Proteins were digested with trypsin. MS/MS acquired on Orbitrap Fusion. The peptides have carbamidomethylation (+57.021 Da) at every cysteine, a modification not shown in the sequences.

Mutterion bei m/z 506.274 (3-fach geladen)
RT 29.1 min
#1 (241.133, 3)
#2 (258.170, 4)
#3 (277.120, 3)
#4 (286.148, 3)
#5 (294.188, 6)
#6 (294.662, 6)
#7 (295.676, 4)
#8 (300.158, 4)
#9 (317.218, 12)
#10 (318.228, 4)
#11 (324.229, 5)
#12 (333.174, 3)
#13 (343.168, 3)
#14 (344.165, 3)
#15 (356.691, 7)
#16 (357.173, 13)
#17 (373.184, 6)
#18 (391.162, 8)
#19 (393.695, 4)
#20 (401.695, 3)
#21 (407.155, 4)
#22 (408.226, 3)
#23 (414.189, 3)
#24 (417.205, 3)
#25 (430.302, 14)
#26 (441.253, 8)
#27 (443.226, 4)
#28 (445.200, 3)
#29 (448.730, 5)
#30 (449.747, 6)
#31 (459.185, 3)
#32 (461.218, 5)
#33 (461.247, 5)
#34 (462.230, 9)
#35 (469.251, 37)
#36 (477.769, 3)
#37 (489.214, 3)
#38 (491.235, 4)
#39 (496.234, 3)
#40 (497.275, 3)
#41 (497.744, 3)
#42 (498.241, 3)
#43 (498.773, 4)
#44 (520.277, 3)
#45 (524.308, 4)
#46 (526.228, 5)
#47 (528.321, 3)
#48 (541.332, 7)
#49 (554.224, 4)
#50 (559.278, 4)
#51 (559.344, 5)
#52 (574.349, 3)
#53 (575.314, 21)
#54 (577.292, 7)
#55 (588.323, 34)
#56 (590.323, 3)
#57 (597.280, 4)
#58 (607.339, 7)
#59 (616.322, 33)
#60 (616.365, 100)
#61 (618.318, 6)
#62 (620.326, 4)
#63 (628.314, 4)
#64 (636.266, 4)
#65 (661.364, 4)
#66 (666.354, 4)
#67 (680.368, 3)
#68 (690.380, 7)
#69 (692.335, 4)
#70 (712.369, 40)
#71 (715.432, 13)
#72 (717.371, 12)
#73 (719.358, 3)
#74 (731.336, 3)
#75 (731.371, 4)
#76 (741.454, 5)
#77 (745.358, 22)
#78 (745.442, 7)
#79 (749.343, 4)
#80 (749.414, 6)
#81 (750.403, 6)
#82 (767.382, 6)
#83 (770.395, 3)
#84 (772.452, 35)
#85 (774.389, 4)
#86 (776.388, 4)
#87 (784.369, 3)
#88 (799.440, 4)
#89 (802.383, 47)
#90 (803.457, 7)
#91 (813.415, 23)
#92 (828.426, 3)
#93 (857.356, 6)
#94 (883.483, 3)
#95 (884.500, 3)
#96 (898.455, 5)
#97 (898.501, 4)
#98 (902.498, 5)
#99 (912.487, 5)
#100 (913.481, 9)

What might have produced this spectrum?
TRPGGFEGVGEIGLK - 0.99

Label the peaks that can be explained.
616.365: y6, 802.383: b8, 469.251: b5, 772.452: y8, 588.323: a6, 616.322: b6, 745.358: b7, 430.302: y4, 715.432: y7, 317.218: y3, 717.371: a7, 441.253: a5, 391.162: int. GGFE, 541.332: y5-H2O, 373.184: b7^2+, 559.344: y5, 774.389: a8, 277.120: int. FE, 401.695: b8^2+, 784.369: b8-H2O, 883.483: y9-H2O

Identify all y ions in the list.
y3, y4, y5, y6, y7 and y8.